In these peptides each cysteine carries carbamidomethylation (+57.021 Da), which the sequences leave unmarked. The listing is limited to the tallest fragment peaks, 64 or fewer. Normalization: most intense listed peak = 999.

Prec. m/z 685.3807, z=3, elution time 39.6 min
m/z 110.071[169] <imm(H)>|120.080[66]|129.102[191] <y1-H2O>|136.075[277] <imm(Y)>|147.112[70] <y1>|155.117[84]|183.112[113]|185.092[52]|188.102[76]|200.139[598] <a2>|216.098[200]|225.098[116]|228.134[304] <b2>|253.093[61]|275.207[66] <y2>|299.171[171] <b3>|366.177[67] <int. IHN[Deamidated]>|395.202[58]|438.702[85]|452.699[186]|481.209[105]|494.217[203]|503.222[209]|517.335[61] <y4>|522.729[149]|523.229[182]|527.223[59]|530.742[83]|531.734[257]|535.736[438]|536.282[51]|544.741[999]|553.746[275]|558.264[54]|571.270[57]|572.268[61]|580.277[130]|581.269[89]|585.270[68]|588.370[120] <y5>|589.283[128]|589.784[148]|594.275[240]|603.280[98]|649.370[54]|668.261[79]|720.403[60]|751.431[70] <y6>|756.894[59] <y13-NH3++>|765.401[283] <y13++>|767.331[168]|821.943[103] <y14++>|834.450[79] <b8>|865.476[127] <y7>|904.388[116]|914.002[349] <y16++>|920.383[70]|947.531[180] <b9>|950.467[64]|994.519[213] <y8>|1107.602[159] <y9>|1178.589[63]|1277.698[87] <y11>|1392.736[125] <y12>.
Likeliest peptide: NLAIIHN[Deamidated]GIIENYAEIKK
Conf.: secure, 98%
Molecular formula: C93H152N24O28 | Calculated monoisotopic mass: 2053.1208 Da | Precursor error: -0.3 ppm | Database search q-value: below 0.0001 | From protein: Glutamine--fructose-6-phosphate aminotransferase [isomerizing] (glmS, A0A1P8JKJ2) | Order not fixed by the main ion series: N1-L2, E15-I16

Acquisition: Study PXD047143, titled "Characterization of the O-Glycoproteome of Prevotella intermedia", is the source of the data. Sample source (organism): Prevotella intermedia ATCC 25611 = DSM 20706. Proteolytic enzyme: trypsin. Run on Orbitrap Fusion Lumos.